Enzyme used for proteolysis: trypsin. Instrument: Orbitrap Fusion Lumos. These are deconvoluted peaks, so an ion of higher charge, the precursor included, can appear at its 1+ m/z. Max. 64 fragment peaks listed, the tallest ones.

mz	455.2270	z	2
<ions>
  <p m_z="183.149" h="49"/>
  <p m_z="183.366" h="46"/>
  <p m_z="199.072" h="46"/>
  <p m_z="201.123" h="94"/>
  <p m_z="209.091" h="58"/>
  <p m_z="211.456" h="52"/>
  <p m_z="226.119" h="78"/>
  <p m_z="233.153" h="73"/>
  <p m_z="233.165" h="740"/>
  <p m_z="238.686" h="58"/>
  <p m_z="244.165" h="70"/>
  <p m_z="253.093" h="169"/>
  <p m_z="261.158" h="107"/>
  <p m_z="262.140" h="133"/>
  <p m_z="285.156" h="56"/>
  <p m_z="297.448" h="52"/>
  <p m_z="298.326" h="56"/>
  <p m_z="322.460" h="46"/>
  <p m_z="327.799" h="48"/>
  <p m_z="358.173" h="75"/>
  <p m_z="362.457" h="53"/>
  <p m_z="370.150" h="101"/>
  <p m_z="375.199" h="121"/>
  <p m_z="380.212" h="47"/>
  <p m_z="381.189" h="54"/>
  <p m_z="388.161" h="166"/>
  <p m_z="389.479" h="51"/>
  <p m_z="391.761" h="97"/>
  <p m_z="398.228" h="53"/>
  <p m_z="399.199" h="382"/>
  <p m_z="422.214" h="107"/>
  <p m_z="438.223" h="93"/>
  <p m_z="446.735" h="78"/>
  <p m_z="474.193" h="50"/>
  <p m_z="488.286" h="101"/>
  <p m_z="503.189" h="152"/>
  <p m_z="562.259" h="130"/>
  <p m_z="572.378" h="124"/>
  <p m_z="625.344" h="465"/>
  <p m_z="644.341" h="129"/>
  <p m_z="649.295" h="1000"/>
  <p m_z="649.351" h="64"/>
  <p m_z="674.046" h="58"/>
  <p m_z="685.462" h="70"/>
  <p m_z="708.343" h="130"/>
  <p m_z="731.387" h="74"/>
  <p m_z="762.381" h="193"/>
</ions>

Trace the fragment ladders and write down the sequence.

The 2+ precursor ion, m/z 455.2270, has neutral mass 908.439 Da.

y ladder as read from the C-terminus, with water plus a proton (19.018) as the base:
y2 262.140: +243.122 = possibly D + K, or R + S (order not shown)
y3 399.199: +137.059 = H
y4 562.259: +163.060 = Y
y5 649.295: +87.036 = S
y6 762.381: +113.086 = L/I
From the final y ion to the whole peptide (MH+): 147.07 = F

Result: FLSYH<gap 243.122>, incomplete where a mass is shown. L stands for leucine or isoleucine, which have the same mass.

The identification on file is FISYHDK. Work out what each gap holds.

243.122 Da is DK, whose residues add up to 243.122.
Whole peptide: calculated 908.439 Da, measured 908.439.

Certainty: firm, 99%
Assigned peaks: 262.140 (y2), 399.199 (y3), 562.259 (y4), 649.295 (y5), 762.381 (y6), 261.158 (b2), 381.189 (y3-H2O), 233.165 (a2), 201.123 (int IS), 253.093 (int HD), 370.150 (int SYH-H2O), 388.161 (int SYH), 503.189 (int SYHD)